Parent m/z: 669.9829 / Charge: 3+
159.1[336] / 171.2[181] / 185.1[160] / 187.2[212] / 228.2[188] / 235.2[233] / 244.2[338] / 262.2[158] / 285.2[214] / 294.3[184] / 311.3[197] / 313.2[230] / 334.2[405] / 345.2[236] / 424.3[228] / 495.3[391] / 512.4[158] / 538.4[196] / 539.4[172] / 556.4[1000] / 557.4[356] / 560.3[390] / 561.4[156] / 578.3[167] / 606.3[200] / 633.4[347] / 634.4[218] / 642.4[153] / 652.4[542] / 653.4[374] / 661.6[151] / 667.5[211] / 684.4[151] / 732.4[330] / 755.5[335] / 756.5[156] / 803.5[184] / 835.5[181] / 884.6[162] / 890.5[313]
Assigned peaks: 159.1: a2; 187.2: b2; 244.2: y2; 334.2: b3; 345.2: y3; 538.4: y5-H2O; 556.4: y5; 557.4: y5 iso1; 667.5: y6-NH3; 684.4: y6; 755.5: y7; 756.5: y7 iso1; 884.6: y8
Putative peptide: DAFVQEATDFEAQPNTPK, secure
Modifications: none; Error: +2.3 ppm; Intensity explained: 39%; Source protein: Prolyl endopeptidase-like (Tb07.26A24.30, Q57XB0); Residues: 525-542; Order not shown by the fragments: D1-A2, V4-F10, P14-N15, P17-K18

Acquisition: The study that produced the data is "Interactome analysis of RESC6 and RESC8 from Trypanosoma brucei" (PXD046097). The specimen is from Trypanosoma brucei. Sample conditions: strain: procyclic form 29-13; material: mitochondrial extract; extract: streptavidin pulldown of biotinylated proteins; genotype: RESC6-TurboID, RESC14 RNAi. Digestion enzyme: trypsin. Instrument = Orbitrap Fusion Lumos; fragmentation = HCD. Fragment m/z values are accurate only to about 0.5.